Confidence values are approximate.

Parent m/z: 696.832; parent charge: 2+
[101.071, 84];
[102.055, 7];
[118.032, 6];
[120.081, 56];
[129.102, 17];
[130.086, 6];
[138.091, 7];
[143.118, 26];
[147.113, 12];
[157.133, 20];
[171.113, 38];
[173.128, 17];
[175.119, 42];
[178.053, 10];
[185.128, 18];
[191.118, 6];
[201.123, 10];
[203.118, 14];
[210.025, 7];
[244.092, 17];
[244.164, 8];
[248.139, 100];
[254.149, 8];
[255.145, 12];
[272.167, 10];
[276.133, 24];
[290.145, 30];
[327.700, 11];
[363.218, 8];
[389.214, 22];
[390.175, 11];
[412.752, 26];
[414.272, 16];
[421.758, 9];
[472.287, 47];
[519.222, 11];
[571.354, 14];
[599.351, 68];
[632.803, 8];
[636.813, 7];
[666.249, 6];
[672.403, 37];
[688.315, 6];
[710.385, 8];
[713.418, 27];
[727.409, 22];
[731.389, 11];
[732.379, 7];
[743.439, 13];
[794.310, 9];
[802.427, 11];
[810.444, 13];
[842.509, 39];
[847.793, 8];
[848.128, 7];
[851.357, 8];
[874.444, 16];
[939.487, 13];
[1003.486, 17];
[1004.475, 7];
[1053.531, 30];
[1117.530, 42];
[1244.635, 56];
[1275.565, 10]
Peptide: [Carbamidomethyl]-AFNEM[Oxidation]QPIVDR (0.80)
Assigned peaks:
m/z 101.07: a1
m/z 102.06: Imm-E
m/z 120.08: Imm-F
m/z 175.12: y1
m/z 244.09: int(NE)
m/z 248.14: a2
m/z 276.13: b2
m/z 290.15: y2
m/z 389.21: y3
m/z 390.18: b3
m/z 519.22: b4
m/z 599.35: y5
m/z 632.80: y10++
m/z 666.25: b5
m/z 688.32: precursor-NH3++
m/z 710.39: y6-NH3
m/z 727.41: y6
m/z 794.31: b6
m/z 810.44: y7-CH4SO
m/z 874.44: y7
m/z 939.49: y8-CH4SO
m/z 1003.49: y8
m/z 1053.53: y9-CH4SO
m/z 1117.53: y9

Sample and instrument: Recorded for this sample: method: data-dependent acquisition. The digestion used trypsin. The spectra were recorded with HCD fragmentation.